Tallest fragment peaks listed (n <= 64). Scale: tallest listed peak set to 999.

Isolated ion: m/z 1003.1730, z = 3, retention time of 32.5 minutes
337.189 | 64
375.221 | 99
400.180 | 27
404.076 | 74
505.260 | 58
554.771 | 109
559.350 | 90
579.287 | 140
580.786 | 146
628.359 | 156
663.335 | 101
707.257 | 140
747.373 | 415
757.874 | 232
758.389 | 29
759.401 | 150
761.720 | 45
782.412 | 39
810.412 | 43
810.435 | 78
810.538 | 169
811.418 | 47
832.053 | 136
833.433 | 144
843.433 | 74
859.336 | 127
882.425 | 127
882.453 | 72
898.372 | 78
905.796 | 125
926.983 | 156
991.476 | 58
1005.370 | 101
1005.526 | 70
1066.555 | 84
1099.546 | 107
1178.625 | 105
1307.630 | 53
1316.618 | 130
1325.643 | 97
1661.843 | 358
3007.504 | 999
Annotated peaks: 375.221 (y3 +DLK); 559.350 (y5 +LA); 579.287 (y11^2); 1325.643 (y13 +PA); 663.335 (y13^2); 747.373 (y15^2 +PA); 1661.843 (y17 +PA); 1099.546 (y23^2); 810.412 (b8); 757.874 (b16^2); 1066.555 (b23^2); 628.359 (y6-H2O); 1307.630 (y13-H2O); 580.786 (b12-H2O^2); 782.412 (a8); 3007.504 (precursor); 337.189 (int. PAPA)
Shortlist: {"VRPEDAAAAPAEPAPAPAPAPPSDDSLADLK": "highly likely"}
Formula: C131H207N35O46 | Monoisotopic mass: 3006.4934 Da | Bond coverage: 8 of 30

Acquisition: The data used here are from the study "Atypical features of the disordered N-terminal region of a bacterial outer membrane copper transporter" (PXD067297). Taxonomy: Caulobacter vibrioides NA1000. Sample details: strain: NA1000; medium: PYE. Enzyme used for proteolysis: trypsin. Instrument of acquisition: timsTOF Pro.